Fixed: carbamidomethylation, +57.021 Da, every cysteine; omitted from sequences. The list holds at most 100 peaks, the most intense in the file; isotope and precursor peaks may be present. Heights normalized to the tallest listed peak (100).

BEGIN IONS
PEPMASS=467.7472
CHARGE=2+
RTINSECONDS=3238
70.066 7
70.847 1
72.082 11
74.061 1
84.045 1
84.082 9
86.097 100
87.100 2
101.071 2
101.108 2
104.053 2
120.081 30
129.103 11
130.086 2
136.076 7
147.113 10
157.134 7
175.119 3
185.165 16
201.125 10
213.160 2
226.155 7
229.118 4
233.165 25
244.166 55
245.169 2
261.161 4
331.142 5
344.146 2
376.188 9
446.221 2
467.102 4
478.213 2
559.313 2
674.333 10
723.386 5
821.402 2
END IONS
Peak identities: immonium P at 70.066, immonium K-NH3 at 84.082, immonium L/I at 86.097, immonium L/I M+1 at 87.100, immonium K at 101.108, immonium F at 120.081, y1-H2O at 129.103, y1-NH3 at 130.086, y1 at 147.113, internal-IS at 201.125, y2-H2O at 226.155, internal-DI at 229.118, a2 at 233.165, y2 at 244.166, y2 M+1 at 245.169, b2 at 261.161, b3 at 376.188, y4 at 446.221, y5 at 559.313, y6 at 674.333, y7 at 821.402
Possible identities:
  LFDISDPK - 0.99
Modified residues: none
Mass error: -1.0 ppm
Matched intensity: 81%
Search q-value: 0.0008
Protein's organism: Dreissena polymorpha
Measured neutral mass: 933.480 Da

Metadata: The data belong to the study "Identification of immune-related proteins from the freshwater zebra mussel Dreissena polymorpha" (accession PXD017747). The sample was taken from Dreissena polymorpha. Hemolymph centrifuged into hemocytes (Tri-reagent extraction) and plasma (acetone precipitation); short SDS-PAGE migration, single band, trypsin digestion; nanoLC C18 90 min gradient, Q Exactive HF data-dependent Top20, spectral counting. The proteins underwent trypsin digestion. Instrument | Q Exactive HF.